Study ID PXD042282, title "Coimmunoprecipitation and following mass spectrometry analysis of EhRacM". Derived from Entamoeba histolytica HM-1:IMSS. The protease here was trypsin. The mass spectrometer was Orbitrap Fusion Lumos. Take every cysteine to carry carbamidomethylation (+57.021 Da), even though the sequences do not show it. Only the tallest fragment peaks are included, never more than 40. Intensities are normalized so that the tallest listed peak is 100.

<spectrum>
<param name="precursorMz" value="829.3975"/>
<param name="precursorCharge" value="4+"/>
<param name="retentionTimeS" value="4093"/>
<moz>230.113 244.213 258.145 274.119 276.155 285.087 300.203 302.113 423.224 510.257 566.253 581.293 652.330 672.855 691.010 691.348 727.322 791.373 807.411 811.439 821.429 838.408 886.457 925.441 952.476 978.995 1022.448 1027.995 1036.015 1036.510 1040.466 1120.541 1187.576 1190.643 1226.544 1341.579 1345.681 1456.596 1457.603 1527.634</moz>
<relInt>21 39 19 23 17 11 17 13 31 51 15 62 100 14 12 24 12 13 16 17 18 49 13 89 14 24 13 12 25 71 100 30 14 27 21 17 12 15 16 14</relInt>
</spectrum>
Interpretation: QPTQQNKPSQPKPTVQADDWDSWAASFEK
Confidence: 90%
PTMs: none | Molecular formula: C146H216N40O49 | Theoretical neutral mass: 3313.5640 Da | Explained intensity: 80% | Bonds covered: 12 of 28 | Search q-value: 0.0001 | Species: Entamoeba histolytica | Order not shown by the fragments: Q1-Q16, E28-K29
Fragment matches:
652.330 → y(6)
1040.466 → y(9)
925.441 → y(8)
1036.510 → b(19)-NH3++
581.293 → y(5)
510.257 → y(4)
838.408 → y(7)
423.224 → y(3)
1120.541 → b(10)-NH3
1036.015 → b(19)-H2O++
978.995 → b(18)-NH3++
274.119 → internal SW
230.113 → internal TQ
1226.544 → y(10)
258.145 → y(2)-H2O
821.429 → b(15)-H2O++
1341.579 → y(11)
276.155 → y(2)
1457.603 → y(12) isotope
807.411 → b(7)-H2O
566.253 → b(5)-NH3
1456.596 → y(12)
672.855 → b(12)-H2O++
1527.634 → y(13)
1022.448 → y(9)-H2O
302.113 → internal DW
1345.681 → b(12)-NH3